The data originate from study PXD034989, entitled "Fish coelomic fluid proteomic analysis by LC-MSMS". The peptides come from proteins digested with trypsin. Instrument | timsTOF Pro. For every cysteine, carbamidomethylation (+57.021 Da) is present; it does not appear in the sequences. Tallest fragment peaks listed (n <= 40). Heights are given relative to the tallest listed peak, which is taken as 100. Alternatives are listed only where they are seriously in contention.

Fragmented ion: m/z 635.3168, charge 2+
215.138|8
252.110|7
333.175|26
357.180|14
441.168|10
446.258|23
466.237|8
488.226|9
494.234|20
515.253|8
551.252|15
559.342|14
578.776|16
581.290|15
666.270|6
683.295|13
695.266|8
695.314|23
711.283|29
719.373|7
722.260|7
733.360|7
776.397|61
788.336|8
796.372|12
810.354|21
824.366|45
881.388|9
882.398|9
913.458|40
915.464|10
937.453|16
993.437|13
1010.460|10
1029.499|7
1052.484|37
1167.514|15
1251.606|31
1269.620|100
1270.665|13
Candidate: YSSRGCLLADK
Conf.: almost certain, 99%
Modified residues: only the fixed ones | Elemental formula: C53H88N16O18S | Precursor error: +0.6 ppm | Matched intensity: 51% | Backbone bonds with an ion: 5 of 10 | Residues the ladder does not order: Y1-R4, A9-K11
Peak annotations:
y3 333.175
y4 446.258
a4 466.237
b4 494.234
b5 551.252
y5 559.342
b6 711.283
y6 719.373
y7 776.397
a7 796.372
b7 824.366
y8-NH3 915.464
b8 937.453
p 1269.620